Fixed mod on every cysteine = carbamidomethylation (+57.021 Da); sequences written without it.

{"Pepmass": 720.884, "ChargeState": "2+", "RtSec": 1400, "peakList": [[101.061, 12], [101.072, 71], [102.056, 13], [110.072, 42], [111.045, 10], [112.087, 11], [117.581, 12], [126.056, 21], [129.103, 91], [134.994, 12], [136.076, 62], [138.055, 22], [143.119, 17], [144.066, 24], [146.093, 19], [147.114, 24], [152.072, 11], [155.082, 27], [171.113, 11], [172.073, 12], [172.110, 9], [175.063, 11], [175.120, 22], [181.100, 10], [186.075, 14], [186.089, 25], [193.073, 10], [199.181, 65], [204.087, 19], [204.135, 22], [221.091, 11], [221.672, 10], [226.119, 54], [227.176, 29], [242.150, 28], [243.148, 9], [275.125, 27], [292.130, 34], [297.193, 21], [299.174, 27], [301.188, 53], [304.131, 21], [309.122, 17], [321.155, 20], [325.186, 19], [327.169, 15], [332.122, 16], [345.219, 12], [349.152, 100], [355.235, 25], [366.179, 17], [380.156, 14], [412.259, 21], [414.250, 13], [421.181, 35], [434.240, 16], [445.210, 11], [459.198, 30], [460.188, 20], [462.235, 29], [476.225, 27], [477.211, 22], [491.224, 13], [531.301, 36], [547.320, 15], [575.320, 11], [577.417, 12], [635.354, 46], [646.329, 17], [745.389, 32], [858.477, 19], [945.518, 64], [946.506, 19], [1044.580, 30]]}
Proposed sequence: GNPGAVSIVDKNNR (confident, 99%)
Elemental formula: C59H101N21O21
Calculated monoisotopic mass: 1439.7481 Da
Intensity explained: 17%
Cleavages seen: 8 of 13
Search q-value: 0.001
Measured neutral mass: 1439.753 Da
Ion assignments: y1 at 175.120, y4 at 531.301, y5 at 646.329, y6 at 745.389, y7 at 858.477, y8 at 945.518, y9 at 1044.580, y12^2 at 635.354, b2 at 172.073, b4-NH3 at 309.122, b5-NH3 at 380.156, immonium R-NH3 at 112.087

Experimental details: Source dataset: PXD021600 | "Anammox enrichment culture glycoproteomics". The study covers Candidatus Kuenenia stuttgartensis and Candidatus Brocadia sapporoensis. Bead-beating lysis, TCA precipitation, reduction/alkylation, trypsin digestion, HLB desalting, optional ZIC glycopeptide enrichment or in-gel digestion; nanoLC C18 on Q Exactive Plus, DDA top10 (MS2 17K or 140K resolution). Experimental condition: material: enrichment culture biomass. Proteolysis was carried out with trypsin. These are HCD spectra.